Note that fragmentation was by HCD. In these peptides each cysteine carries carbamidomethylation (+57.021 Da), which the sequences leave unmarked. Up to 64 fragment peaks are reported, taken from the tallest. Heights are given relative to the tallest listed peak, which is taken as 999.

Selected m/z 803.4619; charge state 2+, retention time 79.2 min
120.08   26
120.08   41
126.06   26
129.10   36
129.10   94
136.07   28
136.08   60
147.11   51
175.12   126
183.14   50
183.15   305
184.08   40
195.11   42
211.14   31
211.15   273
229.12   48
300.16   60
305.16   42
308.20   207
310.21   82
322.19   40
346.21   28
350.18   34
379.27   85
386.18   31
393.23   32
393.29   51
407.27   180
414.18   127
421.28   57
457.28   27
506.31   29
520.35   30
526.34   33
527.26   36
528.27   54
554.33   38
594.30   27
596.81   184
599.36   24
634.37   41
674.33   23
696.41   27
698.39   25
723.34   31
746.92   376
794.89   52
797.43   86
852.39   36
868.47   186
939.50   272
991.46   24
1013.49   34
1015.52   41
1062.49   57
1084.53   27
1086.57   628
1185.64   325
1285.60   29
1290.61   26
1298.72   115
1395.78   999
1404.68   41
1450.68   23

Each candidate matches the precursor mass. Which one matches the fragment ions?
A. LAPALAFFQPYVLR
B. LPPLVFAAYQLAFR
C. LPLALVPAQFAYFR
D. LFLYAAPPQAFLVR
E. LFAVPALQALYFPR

B, that is, LPPLVFAAYQLAFR. Matched b and y fragment ions: 2 for A, 18 for B, 6 for C, 2 for D and 3 for E.

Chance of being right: 99%
Interpreted peaks: 120.08 is imm. F, 136.08 is imm. Y, 175.12 is y1, 183.15 is a2, 195.11 is internal-PP, 211.15 is b2, 305.16 is y2-NH3, 308.20 is b3, 310.21 is internal-PLV, 322.19 is y2, 393.23 is y3, 393.29 is a4, 407.27 is internal-PPLV, 421.28 is b4, 457.28 is internal-PLVF, 506.31 is y4, 520.35 is b5, 554.33 is internal-PPLVF, 599.36 is internal-PLVFAA, 634.37 is y5, 698.39 is y12++, 746.92 is y13++, 797.43 is y6, 868.47 is y7, 939.50 is y8, 1086.57 is y9, 1185.64 is y10, 1298.72 is y11, 1395.78 is y12